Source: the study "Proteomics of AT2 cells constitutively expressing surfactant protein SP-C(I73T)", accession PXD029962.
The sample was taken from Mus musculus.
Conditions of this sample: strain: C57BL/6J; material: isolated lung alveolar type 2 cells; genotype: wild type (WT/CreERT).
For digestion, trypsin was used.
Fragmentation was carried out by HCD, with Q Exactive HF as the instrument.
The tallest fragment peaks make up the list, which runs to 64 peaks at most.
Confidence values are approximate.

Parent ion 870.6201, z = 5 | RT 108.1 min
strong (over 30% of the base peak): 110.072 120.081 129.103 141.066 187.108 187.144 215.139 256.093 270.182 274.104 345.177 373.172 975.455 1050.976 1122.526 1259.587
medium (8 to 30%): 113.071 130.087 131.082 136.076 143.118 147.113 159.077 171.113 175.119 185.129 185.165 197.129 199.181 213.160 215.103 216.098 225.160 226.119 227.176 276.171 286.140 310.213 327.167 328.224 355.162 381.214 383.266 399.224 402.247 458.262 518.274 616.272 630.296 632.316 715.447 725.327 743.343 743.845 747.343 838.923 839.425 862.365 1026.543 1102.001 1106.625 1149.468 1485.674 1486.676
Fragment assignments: b3-H2O 256.093; b3 274.104; a4 345.177; immonium H 110.072; b2-H2O 141.066; y1-H2O 129.103; IT-CO internal 187.144; DV-CO internal 187.108; b4 373.172; immonium F 120.081; IT internal 215.139; y17^2 1050.976; y8 975.455; y9 1122.526; y10 1259.587; y3 381.214; TPQ internal 327.167; ITL-H2O internal 310.213; VI-CO internal 185.165; a2 131.082; y5 632.316; b2 159.077; b4-H2O 355.162; VI internal 213.160; PQ internal 226.119; IT-H2O internal 197.129; y6 747.343; y12^2 13C 743.845; y12 13C 1486.676; LL-CO internal 199.181; y12 1485.674; NT internal 216.098; y10^2 630.296; DV internal 215.103; y7 862.365; y12^2 743.343; y1 147.113; LL internal 227.176; y2-H2O 276.171; ITL internal 328.224; immonium Y 136.076; PQEFN internal 616.272; y1-NH3 130.087; y4 518.274
Call: GTDVITLLNTVHYDSDQFKTPQEFNPEHFLDDNHSFK
Confidence: 90%
Alternative assignments: none
Theoretical neutral mass: 4348.0349 Da
Explained intensity: 80%
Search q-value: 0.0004
Neutral mass: 4348.064 Da
Residues whose order the peaks leave open: G1-T2, I5-T20, P21-N25, P26-E27, S35-F36